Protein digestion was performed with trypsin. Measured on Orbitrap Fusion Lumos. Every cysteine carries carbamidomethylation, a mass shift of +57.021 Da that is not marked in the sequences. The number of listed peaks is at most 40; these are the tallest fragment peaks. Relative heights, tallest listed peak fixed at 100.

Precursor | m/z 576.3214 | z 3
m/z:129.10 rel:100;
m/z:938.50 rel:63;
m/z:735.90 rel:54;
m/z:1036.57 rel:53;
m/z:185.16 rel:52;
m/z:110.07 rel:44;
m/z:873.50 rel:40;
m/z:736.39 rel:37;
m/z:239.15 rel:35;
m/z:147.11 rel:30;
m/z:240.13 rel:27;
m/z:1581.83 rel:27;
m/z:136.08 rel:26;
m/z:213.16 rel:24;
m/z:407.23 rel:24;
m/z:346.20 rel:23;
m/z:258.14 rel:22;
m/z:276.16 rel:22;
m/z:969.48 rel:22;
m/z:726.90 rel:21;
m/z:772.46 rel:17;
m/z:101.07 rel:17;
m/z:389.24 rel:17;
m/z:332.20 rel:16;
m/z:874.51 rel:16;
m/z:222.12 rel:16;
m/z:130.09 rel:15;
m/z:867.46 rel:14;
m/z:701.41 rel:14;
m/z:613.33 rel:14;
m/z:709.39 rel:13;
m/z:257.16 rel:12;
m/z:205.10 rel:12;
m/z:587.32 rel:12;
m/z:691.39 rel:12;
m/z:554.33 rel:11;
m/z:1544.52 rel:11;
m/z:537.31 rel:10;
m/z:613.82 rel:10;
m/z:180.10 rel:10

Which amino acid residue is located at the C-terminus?
K = lysine.

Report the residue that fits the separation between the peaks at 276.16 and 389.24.
The gap amounts to 113.08; the matching residue is leucine or isoleucine (L/I) at residue mass 113.08.

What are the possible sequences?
{"KQPSLHYTAAQLLEK": 0.99}

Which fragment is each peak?
101.07,imm Q
110.07,imm H
129.10,y1-H2O
130.09,y1-NH3
136.08,imm Y
147.11,y1
239.15,b2-H2O
240.13,b2-NH3
257.16,b2
258.14,y2-H2O
276.16,y2
346.20,b6^2
389.24,y3
537.31,b5-NH3
554.33,b5
587.32,y10^2
613.33,b11^2
691.39,b6
701.41,y6
726.90,y13-H2O^2
735.90,y13^2
772.46,y7
873.50,y8
1036.57,y9
1581.83,y14-NH3

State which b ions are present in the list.
b2, b5, b6 and b11.